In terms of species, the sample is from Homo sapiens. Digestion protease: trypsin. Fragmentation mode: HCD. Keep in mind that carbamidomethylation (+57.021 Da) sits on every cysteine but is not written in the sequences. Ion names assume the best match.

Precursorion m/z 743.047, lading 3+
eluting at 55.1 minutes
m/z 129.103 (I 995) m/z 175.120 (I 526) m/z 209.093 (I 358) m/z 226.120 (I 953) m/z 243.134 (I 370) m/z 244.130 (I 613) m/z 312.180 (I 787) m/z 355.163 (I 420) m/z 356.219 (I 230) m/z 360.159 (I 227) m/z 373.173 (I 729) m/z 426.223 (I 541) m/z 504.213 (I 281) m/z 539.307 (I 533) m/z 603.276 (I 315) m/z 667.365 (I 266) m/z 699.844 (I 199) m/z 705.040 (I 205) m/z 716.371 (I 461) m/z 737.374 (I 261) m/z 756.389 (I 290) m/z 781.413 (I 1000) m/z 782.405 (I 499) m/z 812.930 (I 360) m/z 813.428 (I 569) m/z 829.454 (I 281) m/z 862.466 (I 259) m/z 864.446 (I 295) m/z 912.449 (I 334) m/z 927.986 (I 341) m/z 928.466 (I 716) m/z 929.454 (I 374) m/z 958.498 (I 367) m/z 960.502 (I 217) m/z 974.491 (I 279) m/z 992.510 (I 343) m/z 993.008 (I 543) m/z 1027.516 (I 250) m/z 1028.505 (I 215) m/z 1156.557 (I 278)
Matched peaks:
| m/z | ion |
|---|---|
| 175.120 | y1+ +R |
| 312.180 | y2+ +H |
| 426.223 | y3+ +N |
| 539.307 | y4+ +L |
| 667.365 | y5+ +Q |
| 781.413 | y6+ +N |
| 1027.516 | y8+ +VM[Oxidation] |
| 1156.557 | y9+ +E |
| 699.844 | y11++ +EI |
| 756.389 | y12++ +L |
| 812.930 | y13++ +L |
| 862.466 | y14++ +V |
| 927.986 | y15++ +M |
| 992.510 | y16++ +E |
| 244.130 | b2+ +DK |
| 373.173 | b3+ +E |
| 504.213 | b4+ +M |
| 716.371 | b6+ +VL |
| 829.454 | b7+ +L |
| 958.498 | b8+ +E |
| 864.446 | y7-CH4SO+ |
| 960.502 | y16-CH4SO++ |
| 226.120 | b2-H2O+ |
| 355.163 | b3-H2O+ |
| 737.374 | prec-NH3+++ |
| 243.134 | int LE |
| 356.219 | int LLE |
| 360.159 | int EMV |
| 813.428 | y13++ iso1 |
| 993.008 | y16++ iso1 |
Potential peptides:
  DKEMVLLEIEVM[Oxidation]NQLNHR (prob. 0.99)
Modified residues: oxidation on M12 | Molecular formula: C94H159N27O31S2 | Calculated monoisotopic mass: 2226.1137 Da | Explained intensity: 75% | Taxon: Homo sapiens